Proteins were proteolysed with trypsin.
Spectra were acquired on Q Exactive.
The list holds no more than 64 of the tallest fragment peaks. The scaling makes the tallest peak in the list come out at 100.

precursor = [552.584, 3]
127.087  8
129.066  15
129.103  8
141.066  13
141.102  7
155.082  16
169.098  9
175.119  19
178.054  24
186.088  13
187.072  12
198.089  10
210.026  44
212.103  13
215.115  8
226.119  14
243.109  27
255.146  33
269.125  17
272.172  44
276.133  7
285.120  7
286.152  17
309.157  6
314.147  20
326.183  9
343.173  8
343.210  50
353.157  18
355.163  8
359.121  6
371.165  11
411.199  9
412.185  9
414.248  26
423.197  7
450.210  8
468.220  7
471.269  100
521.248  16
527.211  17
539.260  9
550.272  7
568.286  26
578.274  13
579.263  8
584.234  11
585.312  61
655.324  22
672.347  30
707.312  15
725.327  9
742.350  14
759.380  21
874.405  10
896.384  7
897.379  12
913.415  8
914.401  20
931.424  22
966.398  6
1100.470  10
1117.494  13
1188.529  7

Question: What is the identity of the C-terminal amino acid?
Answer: Arginine (R).

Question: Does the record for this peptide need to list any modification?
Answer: None.

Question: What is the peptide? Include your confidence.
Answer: GAGGAGPAGEGDSSNGAAPR (99%)

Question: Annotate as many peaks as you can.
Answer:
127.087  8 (int GP-CO)
129.066  15 (b2)
129.103  8 (?)
141.066  13 (?)
141.102  7 (int PA-CO)
155.082  16 (int GP)
169.098  9 (int PA)
175.119  19 (y1)
178.054  24 (?)
186.088  13 (b3)
187.072  12 (int GE)
198.089  10 (?)
210.026  44 (?)
212.103  13 (?)
215.115  8 (a4)
226.119  14 (int AGP)
243.109  27 (b4)
255.146  33 (y2-NH3)
269.125  17 (?)
272.172  44 (y2)
276.133  7 (?)
285.120  7 (?)
286.152  17 (a5)
309.157  6 (?)
314.147  20 (b5)
326.183  9 (y3-NH3)
343.173  8 (a6)
343.210  50 (y3)
353.157  18 (b6-H2O)
355.163  8 (int PAGE)
359.121  6 (int GEGD)
371.165  11 (b6)
411.199  9 (?)
412.185  9 (int PAGEG)
414.248  26 (y4)
423.197  7 (?)
450.210  8 (b7-H2O)
468.220  7 (b7)
471.269  100 (y5)
521.248  16 (b8-H2O)
527.211  17 (int PAGEGD)
539.260  9 (b8)
550.272  7 (?)
568.286  26 (y6-NH3)
578.274  13 (b9-H2O)
579.263  8 (?)
584.234  11 (?)
585.312  61 (y6)
655.324  22 (y7-NH3)
672.347  30 (y7)
707.312  15 (?)
725.327  9 (b10)
742.350  14 (y8-NH3)
759.380  21 (y8)
874.405  10 (y9)
896.384  7 (?)
897.379  12 (b12)
913.415  8 (y10-H2O)
914.401  20 (y10-NH3)
931.424  22 (y10)
966.398  6 (b13-H2O)
1100.470  10 (y12-NH3)
1117.494  13 (y12)
1188.529  7 (y13)

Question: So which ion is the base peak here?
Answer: The signal at m/z 471.269 is annotated y5: the last 5 residues (GAAPR), charge 1+.

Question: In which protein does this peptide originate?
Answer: Vacuolar protein sorting-associated protein 74 (FUG_LOCUS356339, A0A4U9FDY5, Gibberella zeae), residues 55 to 74.